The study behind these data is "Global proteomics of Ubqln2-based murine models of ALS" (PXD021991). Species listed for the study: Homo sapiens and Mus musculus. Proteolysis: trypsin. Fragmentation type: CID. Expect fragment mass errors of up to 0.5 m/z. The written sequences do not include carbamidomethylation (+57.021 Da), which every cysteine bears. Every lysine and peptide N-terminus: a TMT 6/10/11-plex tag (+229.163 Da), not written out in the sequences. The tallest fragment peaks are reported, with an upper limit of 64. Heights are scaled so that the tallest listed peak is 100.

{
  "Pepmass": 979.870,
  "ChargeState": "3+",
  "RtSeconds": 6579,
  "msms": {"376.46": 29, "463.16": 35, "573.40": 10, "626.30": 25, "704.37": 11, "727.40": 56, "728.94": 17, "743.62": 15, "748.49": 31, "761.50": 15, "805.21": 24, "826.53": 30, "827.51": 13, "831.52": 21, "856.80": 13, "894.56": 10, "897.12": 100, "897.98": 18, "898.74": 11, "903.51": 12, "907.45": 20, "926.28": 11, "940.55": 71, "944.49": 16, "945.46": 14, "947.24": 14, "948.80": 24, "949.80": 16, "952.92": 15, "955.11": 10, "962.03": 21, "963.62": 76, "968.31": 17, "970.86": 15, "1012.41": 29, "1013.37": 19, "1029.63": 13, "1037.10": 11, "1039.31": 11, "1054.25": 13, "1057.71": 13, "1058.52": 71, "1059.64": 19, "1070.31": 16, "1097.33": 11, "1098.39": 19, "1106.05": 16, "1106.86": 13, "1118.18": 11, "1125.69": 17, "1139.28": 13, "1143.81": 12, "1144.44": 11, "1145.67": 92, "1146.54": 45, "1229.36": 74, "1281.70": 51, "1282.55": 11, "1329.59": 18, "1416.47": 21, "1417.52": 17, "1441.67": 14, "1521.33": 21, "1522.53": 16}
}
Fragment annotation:
376.46: y1
463.16: y2
626.30: y3
727.40: y4
748.49: b13-H2O^2
761.50: y12^2
805.21: y13^2
826.53: y5
827.51: y5+i
831.52: b6
897.12: y15^2
907.45: y6-H2O or b16^2
940.55: y16^2
963.62: b17^2
1012.41: y7
1013.37: y7+i
1054.25: y18^2
1058.52: b8
1059.64: b8+i
1106.05: b20^2
1125.69: y8
1145.67: b9
1146.54: b9+i
1229.36: b22-H2O^2
1281.70: b23^2
1329.59: b11
Best hit: LSQSSVNLSPSSPANNLSVVTYSK
Confidence: confident, 99%
Competing matches: none
Calculated monoisotopic mass: 2936.5861 Da | Explained intensity: 65% | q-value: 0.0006 | Taxon: Mus musculus | Order not fixed by the main ion series: L1-V6, N7-L8, P10-S11, P13-N16, S18-V19